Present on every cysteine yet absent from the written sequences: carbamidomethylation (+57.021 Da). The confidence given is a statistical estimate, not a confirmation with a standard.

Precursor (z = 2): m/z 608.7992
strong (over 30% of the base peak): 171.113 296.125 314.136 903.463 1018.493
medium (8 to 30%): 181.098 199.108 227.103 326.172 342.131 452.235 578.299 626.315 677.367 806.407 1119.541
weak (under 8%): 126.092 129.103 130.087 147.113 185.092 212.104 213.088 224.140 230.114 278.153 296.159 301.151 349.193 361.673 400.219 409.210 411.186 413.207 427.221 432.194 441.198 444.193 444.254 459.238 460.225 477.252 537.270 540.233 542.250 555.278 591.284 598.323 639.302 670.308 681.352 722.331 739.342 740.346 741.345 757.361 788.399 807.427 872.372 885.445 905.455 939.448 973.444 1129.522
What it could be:
1) PTDPEVTQAMK 99%
Chemical formula: C51H85N13O19S
Matched intensity: 91%
Backbone bonds with an ion: 10 of 10
Protein's organism: Homo sapiens
Labelled peaks:
- y8, 903.463
- b3, 314.136
- b3-18, 296.125
- a2, 171.113
- y9, 1018.493
- y5, 578.299
- b2, 199.108
- y6, 677.367
- y10, 1119.541
- b2-18, 181.098
- y8^2, 452.235
- PEV internal, 326.172
- PEVTQA internal, 626.315
- PE internal, 227.103
- DPE internal, 342.131
- y7, 806.407
- y3, 349.193
- y4, 477.252
- y1, 147.113
- y1-18, 129.103
- y2, 278.153
- TQA internal, 301.151
- PEVTQ internal, 555.278
- y4-17, 460.225
- b6, 639.302
- y1-17, 130.087
- TQ internal, 230.114
- b5, 540.233
- VTQA internal, 400.219
- DP internal, 213.088
- DPEV internal, 441.198
- y8-18, 885.445
- y4-18, 459.238
- b9, 939.448
- b7, 740.346
- TQAM internal, 432.194
- PEVT internal, 427.221
- TQ-18 internal, 212.104
- DP-28 internal, 185.092
- y7-18, 788.399
- b4, 411.186
- b7-18, 722.331

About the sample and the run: The specimen is from Homo sapiens. Fragment ions were generated by HCD.